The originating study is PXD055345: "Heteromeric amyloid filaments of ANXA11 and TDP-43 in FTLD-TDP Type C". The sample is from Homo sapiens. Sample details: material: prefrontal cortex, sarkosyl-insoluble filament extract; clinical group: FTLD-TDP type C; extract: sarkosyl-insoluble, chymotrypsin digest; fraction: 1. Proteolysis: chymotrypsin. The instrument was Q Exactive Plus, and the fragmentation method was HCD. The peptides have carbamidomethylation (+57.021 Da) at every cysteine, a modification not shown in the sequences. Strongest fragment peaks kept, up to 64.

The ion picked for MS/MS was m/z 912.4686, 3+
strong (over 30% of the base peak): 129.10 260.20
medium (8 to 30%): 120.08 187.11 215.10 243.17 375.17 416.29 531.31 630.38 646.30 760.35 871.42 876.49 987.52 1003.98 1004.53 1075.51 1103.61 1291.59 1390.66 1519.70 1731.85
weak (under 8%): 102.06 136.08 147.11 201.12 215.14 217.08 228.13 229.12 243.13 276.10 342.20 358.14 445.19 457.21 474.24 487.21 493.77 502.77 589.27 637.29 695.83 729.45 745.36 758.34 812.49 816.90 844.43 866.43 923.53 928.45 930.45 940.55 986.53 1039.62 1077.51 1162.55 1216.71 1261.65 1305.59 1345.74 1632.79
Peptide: DVSNADRLGFSEVELVQM[+15.9949]VVDGVKL
Estimated probability: 0.99
Molecular formula: C118H195N31O41S
Calculated mass: 2734.3847 Da
Precursor mass error: -0.3 ppm
Intensity explained: 80%
Bond coverage: 18 of 24
Protein: Creatine kinase B-type (CKB, P12277)
Position in protein: 335-359
Order taken from the database: D1-V2, S3-A5, D6-R7, G22-V23, K24-L25
Matched peaks: {"102.06": "imm(E)", "120.08": "imm(F)", "187.11": "a2", "201.12": "internal-EV-CO", "215.10": "b2", "215.14": "internal-EL-CO", "217.08": "internal-SE", "228.13": "internal-VQ", "229.12": "internal-EV", "243.13": "internal-EL", "243.17": "y2-NH3", "260.20": "y2", "276.10": "internal-QM[+15.9949]", "342.20": "internal-VEL", "375.17": "internal-VQM[+15.9949]", "416.29": "y4", "445.19": "internal-SEVE", "474.24": "internal-VQM[+15.9949]V", "487.21": "b5", "493.77": "y9-H2O²⁺", "502.77": "y9²⁺", "531.31": "y5", "630.38": "y6", "637.29": "b12-H2O²⁺", "646.30": "b12²⁺", "695.83": "b13²⁺", "729.45": "y7", "758.34": "b7", "760.35": "b14²⁺", "812.49": "y8-CH4SO", "816.90": "b15²⁺", "866.43": "b16²⁺", "871.42": "b8", "876.49": "y8", "928.45": "b9", "930.45": "b17²⁺", "986.53": "y9-H2O", "987.52": "y9-NH3", "1003.98": "b18²⁺", "1039.62": "y10-CH4SO", "1075.51": "b10", "1103.61": "y10", "1162.55": "b11", "1216.71": "y11", "1291.59": "b12", "1345.74": "y12", "1390.66": "b13", "1519.70": "b14", "1632.79": "b15", "1731.85": "b16"}